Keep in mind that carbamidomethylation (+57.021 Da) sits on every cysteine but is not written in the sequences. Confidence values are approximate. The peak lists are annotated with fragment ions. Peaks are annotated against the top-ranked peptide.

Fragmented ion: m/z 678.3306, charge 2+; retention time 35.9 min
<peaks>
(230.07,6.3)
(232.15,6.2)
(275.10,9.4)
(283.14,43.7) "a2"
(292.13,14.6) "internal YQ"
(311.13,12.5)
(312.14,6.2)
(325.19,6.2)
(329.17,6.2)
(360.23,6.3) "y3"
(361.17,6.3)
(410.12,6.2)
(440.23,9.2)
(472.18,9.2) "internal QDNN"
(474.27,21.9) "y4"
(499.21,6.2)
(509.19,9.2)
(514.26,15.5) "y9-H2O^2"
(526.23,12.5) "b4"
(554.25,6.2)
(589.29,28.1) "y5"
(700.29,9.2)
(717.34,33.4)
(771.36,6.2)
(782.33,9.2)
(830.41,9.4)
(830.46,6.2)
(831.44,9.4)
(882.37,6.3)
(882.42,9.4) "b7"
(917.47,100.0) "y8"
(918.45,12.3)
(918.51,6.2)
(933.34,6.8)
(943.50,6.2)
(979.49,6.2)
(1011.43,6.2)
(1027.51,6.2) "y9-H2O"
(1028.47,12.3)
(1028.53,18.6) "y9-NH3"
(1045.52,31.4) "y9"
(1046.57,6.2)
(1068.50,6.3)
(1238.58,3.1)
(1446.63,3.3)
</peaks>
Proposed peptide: FYQSLQDNNVK
Certainty: secure
Mods: none; Share of listed intensity explained: 55%; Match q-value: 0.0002; Order not fixed by the main ion series: F1-Y2, L5-Q6, N9-K11

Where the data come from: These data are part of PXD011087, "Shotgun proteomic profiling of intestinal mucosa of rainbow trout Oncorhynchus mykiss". The sample comes from Oncorhynchus mykiss. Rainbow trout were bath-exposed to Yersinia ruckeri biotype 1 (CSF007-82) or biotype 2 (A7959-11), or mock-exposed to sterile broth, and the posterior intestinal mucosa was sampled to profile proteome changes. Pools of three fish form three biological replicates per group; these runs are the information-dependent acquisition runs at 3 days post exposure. Conditions of this sample: material: posterior intestinal mucosa; treatment: Yersinia ruckeri biotype 2 (A7959-11) bath exposure; time: 3 days post exposure; extract: FASP tryptic digest. Proteolysis: trypsin. Note that the instrument was TripleTOF 5600.